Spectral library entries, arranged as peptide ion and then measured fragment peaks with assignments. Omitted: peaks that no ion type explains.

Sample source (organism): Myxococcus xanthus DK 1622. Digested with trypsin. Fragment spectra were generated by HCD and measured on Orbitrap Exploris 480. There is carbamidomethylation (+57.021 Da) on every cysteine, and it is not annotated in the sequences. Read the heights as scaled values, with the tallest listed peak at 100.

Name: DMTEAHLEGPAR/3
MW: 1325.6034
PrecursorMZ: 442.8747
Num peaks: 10
390.21 52 y7^2
400.23 52 y4
425.73 43 y8^2
481.25 17 y9-H2O^2
490.25 17 y9^2
529.27 58 y5
540.78 100 y10^2
642.36 57 y6
779.42 14 y7
850.47 15 y8
Confidence: very strong, 99%

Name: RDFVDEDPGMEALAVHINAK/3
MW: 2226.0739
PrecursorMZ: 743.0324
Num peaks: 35
261.09 5 internal ME
291.67 6 y5^2
332.19 17 y3
376.72 9 y7^2
415.16 16 internal PGME
421.26 6 internal LAVH
433.27 12 y8^2
445.28 13 y4
468.79 9 y9^2
487.71 6 b8^2
516.22 15 b9^2
518.27 10 b4
533.31 7 y10^2
581.74 11 b10^2
582.34 33 y5
633.30 14 b5
646.27 27 b11^2
675.86 31 y13^2
681.41 26 y6
681.79 17 b12^2
737.03 6 precursor-H2O^3
752.44 55 y7
762.34 12 b6
859.36 5 b7-H2O
865.53 34 y8
877.37 100 b7
891.91 6 b16^2
936.56 30 y9
1031.44 70 b9
1065.61 25 y10
1162.48 21 b10
1196.64 5 y11
1253.67 8 y12
1291.52 12 b11
1362.56 21 b12
Confidence: very strong, 99%